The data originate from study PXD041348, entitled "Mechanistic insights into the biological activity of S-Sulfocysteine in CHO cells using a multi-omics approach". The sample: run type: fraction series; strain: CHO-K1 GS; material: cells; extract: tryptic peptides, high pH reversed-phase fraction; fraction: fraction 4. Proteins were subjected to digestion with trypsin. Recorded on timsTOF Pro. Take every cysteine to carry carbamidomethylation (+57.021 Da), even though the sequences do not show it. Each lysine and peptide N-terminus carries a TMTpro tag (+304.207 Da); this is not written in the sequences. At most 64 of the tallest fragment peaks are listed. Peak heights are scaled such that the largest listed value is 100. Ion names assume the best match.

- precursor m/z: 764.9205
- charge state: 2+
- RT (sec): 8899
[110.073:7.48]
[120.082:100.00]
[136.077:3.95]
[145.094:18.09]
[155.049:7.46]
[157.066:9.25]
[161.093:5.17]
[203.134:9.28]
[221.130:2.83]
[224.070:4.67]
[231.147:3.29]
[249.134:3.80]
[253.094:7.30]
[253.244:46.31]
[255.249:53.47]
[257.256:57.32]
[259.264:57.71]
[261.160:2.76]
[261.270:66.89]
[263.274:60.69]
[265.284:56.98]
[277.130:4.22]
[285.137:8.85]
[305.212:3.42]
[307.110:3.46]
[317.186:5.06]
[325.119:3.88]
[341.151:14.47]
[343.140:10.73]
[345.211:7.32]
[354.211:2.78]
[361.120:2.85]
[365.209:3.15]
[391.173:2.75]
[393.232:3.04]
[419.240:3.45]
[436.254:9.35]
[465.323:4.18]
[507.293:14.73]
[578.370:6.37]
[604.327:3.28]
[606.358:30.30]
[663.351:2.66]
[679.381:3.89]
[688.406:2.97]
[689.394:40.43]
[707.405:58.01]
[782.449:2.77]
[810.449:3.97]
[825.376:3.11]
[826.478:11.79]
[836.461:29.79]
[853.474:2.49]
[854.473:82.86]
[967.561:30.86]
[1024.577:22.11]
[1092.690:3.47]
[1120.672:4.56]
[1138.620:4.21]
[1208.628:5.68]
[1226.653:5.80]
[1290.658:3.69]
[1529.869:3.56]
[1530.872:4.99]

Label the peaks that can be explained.
436.254 -> b1 +M, 507.293 -> b2 +A, 606.358 -> b3 +V, 707.405 -> b4 +T, 854.473 -> b5 +F, 967.561 -> b6 +I, 1024.577 -> b7 +G, 1138.620 -> b8 +N, 689.394 -> b4-H2O, 836.461 -> b5-H2O, 1208.628 -> b9-NH3, 826.478 -> a5, 261.160 -> int(FI), 120.082 -> Imm-F, 305.212 -> cleaved tag

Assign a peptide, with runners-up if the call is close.
MAVTFIGNSTAI - 99%

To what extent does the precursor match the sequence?
A theoretical m/z of 764.9219 puts the error at -1.8 ppm.

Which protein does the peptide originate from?
Tubulin beta-5 chain (TUBB5, P69893), residues 363 to 374 (shared; other genes: 1).

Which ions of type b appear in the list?
b1, b2, b3, b4, b5, b6, b7 and b8.